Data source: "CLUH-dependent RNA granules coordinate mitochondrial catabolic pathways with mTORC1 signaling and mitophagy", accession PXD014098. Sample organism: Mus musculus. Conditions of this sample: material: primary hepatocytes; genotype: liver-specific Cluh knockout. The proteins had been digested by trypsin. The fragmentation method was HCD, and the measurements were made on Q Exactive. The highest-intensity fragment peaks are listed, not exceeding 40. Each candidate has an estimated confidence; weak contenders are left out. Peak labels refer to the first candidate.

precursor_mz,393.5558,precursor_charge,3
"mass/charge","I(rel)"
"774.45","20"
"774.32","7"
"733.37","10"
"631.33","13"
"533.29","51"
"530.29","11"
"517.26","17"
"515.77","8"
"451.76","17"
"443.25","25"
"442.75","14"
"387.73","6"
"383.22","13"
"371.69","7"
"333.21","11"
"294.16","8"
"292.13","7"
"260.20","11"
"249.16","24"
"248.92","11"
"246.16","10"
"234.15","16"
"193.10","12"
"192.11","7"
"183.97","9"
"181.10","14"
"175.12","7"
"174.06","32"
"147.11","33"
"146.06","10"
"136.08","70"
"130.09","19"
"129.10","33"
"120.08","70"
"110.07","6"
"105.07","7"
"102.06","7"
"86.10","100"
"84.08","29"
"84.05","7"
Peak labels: y1 +K = 147.11, y2 +S = 234.15, y3 +V = 333.21, y7 = 774.45, y7(2+) = 387.73, y8(2+) +Q = 451.76, y9(2+) +Y = 533.29, y1-H2O = 129.10, y1-NH3 = 130.09, y8-H2O(2+) = 442.75, y8-NH3(2+) = 443.25, a2 = 249.16, YQ internal = 292.13, imm. Q-NH3 = 84.05, imm. K-NH3 = 84.08, imm. L/I = 86.10, imm. Y = 136.08
Candidates, best first: {"IYQGIRDVSK": 0.99}
PTMs: none; Monoisotopic mass: 1177.6455 Da; Intensity explained: 61%; Cleavages seen: 6 of 9; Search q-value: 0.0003; Source protein: Serine hydrolase BPHL (Bphl, Q8R164); Position in protein: 175-184; Organism: Mus musculus; Observed mass: 1177.646 Da; Residues the ladder does not order: G4-D7